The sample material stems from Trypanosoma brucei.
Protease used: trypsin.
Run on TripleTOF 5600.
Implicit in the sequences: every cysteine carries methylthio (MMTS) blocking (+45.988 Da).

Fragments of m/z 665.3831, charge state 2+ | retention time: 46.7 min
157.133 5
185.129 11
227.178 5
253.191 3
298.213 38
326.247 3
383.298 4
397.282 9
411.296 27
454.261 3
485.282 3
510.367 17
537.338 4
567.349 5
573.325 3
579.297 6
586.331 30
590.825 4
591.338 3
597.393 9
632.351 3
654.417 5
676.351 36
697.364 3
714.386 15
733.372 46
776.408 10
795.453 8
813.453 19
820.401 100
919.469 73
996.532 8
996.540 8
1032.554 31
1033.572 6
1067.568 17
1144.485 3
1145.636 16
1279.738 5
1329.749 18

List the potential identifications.
AILLVSGPPGFMK
Conf.: confident

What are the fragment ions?
mz,ion
157.13,a_2
185.13,b_2
227.18,internal IL
298.21,b_3
326.25,internal LLV
383.30,a_4
411.30,b_4
510.37,b_5
573.33,y_11++
579.30,y_5
597.39,b_6
654.42,b_7
676.35,y_6
733.37,y_7
820.40,y_8
919.47,y_9
1032.55,y_10
1033.57,y_10 isotope
1145.64,y_11
1329.75,precursor

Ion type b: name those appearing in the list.
b2, b3, b4, b5, b6 and b7.

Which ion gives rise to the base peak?
The m/z 820.401 peak is y_8, meaning the last 8 residues (SGPPGFMK), charge 1+.

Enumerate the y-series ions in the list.
y5, y6, y7, y8, y9, y10 and y11.

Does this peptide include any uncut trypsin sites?
None were missed.